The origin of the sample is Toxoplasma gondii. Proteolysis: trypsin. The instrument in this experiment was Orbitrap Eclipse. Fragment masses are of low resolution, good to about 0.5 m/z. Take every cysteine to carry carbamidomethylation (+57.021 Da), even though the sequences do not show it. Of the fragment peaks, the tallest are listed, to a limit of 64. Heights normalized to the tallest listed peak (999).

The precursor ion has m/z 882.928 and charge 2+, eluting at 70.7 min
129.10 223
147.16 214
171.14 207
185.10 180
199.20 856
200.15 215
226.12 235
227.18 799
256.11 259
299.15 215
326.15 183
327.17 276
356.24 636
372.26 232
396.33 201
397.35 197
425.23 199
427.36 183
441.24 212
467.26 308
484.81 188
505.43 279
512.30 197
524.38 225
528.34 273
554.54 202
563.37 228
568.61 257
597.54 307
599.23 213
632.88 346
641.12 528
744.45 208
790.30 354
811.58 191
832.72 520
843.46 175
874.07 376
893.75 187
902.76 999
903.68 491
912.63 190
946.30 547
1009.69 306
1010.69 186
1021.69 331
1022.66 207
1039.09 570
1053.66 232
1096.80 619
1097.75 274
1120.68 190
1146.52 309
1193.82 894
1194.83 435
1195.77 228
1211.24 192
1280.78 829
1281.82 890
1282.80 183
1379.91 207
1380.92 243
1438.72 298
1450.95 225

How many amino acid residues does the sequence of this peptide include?
Number of residues: 17.

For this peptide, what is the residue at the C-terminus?
K, that is, lysine.

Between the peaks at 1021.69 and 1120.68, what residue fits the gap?
The spacing of 98.99 matches valine (V), whose residue mass is 99.07.

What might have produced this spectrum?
{"TPGASACVFDEEAALVK": "almost certain"}

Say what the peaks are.
  147.16 y1
  1021.69 y9
  1120.68 y10
  1280.78 y11
  641.12 y11^2
  1438.72 y13
  832.72 y16^2
  199.20 b2
  256.11 b3
  327.17 b4
  744.45 b8
  129.10 y1-18
  396.33 b5-18
  467.26 b6-18
  171.14 a2
  299.15 a4
  874.07 parent-18^2
  1022.66 y9 iso1

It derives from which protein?
Apicoplast pyruvate carrier 1 (TGRH88_077530, A0A7J6K629), residues 305 to 321.

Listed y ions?
y1, y9, y10, y11, y13 and y16.

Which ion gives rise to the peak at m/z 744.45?
The peak at m/z 744.45 is assigned to b8, which represents the first 8 residues (TPGASACV), charge 1+.